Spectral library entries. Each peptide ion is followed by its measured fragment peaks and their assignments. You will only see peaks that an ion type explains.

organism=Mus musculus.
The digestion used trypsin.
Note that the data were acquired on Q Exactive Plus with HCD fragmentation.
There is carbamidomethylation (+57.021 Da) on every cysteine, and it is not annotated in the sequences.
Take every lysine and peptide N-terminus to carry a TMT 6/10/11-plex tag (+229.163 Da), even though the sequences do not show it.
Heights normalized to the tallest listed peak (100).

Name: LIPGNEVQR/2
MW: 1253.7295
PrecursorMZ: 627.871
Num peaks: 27
101.071 4 Imm-Q
102.055 5 Imm-E
112.087 5 Imm-R-NH3
158.092 8 y1-NH3
175.118 50 y1
230.169 100 whole tag
244.092 3 int(NE)
269.123 14 int(PGN)
286.150 8 y2-NH3
303.176 4 y2
315.258 39 a1
343.253 78 b1
398.165 17 int(PGNE)
402.244 13 y3
428.342 10 a2
456.336 50 b2
497.233 8 int(PGNEV)
610.413 7 b4
625.291 4 int(PGNEVQ)
702.352 3 y6
724.453 8 b5
782.377 7 y7-NH3
799.401 50 y7
825.497 3 a6
853.495 15 b6
912.485 12 y8
952.566 5 b7
Estimated probability: 99%

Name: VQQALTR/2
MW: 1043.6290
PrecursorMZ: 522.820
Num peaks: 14
112.087 12 Imm-R-NH3
158.092 19 y1-NH3
175.118 73 y1
230.169 100 whole tag
259.139 13 y2-NH3
276.165 6 y2
301.243 30 a1
329.237 25 b1
457.295 14 b2
514.308 6 precursor-NH3(2+)
585.354 19 b3
656.390 27 b4
716.400 9 y6
769.473 12 b5
Estimated probability: 99%